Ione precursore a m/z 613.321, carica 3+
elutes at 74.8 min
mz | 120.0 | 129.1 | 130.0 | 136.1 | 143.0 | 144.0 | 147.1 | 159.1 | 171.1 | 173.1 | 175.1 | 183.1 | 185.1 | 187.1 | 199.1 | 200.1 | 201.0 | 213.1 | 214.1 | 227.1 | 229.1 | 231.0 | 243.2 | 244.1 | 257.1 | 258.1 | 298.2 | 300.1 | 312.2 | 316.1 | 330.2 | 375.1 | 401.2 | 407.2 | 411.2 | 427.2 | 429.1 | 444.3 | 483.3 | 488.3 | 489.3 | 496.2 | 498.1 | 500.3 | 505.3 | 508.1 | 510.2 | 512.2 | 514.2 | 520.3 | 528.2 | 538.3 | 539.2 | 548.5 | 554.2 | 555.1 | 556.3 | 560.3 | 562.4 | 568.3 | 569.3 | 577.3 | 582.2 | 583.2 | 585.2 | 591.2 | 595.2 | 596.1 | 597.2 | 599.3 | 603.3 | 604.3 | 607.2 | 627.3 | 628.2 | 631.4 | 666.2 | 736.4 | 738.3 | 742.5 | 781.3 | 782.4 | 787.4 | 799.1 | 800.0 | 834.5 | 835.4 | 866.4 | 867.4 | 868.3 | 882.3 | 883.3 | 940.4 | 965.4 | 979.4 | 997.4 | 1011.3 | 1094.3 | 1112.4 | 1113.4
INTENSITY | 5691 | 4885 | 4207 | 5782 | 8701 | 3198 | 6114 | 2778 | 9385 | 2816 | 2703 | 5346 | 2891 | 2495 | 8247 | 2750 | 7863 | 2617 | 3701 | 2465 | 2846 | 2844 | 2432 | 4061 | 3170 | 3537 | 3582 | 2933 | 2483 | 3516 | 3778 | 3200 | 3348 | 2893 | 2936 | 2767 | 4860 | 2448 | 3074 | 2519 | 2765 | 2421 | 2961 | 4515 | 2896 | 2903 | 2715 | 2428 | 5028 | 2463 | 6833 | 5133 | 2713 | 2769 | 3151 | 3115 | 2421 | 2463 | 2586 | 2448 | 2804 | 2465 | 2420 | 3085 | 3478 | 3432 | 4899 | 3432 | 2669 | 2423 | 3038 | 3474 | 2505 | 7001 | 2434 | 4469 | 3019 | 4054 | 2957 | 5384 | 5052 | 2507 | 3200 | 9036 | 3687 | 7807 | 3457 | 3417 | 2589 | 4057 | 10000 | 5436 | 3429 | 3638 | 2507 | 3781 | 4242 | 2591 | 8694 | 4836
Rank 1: VVVTDLVTETDQYVEK (very strong)
Modified residues: none; Formula: C81H132N18O30; Backbone bonds with an ion: 12 of 15; From protein: Inositol-1-monophosphatase (A0A913XLZ8); Species: Exaiptasia diaphana; Stretches of unproven order: T4-D5, V14-E15
Marked peaks:
| m/z | ion |
|---|---|
| 147.1 | y1 |
| 375.1 | y3 |
| 538.3 | y4 |
| 666.2 | y5 |
| 781.3 | y6 |
| 882.3 | y7 |
| 1011.3 | y8 |
| 1112.4 | y9 |
| 199.1 | b2 |
| 298.2 | b3 |
| 514.2 | b5 |
| 627.3 | b6 |
| 129.1 | y1-H2O |
| 496.2 | b5-H2O |
| 171.1 | a2 |
| 599.3 | a6 |
| 607.2 | p-H2O^3 |
| 136.1 | imm(Y) |
| 628.2 | b6 iso1 |
| 782.4 | y6 iso1 |
| 883.3 | y7 iso1 |
| 1113.4 | y9 iso1 |

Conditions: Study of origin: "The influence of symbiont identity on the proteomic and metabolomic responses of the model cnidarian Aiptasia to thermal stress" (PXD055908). Sample source (organism): Exaiptasia diaphana. Conditions of this sample: material: host tissue fraction (symbionts removed). Protease: trypsin. The mass spectrometer used was Orbitrap Fusion Lumos, with HCD as the fragmentation method. The fragment scans are low resolution (about ±0.5 m/z).